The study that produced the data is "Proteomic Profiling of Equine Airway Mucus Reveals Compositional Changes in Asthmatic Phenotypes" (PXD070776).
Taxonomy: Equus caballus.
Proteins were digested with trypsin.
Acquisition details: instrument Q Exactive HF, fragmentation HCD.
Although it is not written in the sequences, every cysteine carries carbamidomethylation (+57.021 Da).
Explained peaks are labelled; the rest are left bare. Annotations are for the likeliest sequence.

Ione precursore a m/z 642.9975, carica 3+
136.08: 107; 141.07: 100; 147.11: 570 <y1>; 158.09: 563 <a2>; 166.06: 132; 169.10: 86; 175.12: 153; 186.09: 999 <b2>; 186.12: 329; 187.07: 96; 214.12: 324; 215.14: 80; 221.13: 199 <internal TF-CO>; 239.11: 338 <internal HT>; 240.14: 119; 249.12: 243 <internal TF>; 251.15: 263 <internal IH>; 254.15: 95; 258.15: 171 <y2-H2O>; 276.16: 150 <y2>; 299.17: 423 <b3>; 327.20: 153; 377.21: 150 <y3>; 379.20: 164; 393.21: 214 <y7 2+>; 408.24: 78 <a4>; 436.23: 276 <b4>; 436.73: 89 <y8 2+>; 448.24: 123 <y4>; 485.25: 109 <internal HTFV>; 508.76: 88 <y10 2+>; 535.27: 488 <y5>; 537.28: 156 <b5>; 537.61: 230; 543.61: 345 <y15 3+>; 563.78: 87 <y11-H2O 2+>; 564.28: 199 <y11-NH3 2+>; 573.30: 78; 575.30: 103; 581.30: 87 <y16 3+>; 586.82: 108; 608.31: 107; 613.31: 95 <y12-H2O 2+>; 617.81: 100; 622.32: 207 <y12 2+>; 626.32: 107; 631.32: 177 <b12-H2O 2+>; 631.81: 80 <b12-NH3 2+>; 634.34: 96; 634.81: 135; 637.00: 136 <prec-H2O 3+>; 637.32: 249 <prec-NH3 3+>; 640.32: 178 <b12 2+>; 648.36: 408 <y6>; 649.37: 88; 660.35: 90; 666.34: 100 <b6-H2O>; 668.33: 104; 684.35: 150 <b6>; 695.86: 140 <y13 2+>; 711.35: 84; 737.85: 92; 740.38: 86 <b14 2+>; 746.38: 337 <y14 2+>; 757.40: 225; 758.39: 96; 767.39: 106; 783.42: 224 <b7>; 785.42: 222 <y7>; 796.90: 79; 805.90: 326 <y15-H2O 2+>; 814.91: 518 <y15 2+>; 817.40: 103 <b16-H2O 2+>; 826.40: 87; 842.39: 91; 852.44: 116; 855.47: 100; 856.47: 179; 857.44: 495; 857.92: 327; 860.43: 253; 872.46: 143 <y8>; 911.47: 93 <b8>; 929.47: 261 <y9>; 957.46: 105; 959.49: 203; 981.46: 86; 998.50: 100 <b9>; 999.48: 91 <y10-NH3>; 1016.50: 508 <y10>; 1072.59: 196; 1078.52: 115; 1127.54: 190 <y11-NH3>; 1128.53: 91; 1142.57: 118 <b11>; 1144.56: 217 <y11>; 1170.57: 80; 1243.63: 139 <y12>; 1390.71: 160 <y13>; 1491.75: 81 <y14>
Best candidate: NAIHTFVQSGSHLSATEK - very strong
Error: +5.8 ppm
Explained intensity: 65%
Bond coverage: 16 of 17
Protein match: Catalase (CAT, F7D854)
Location: 543-560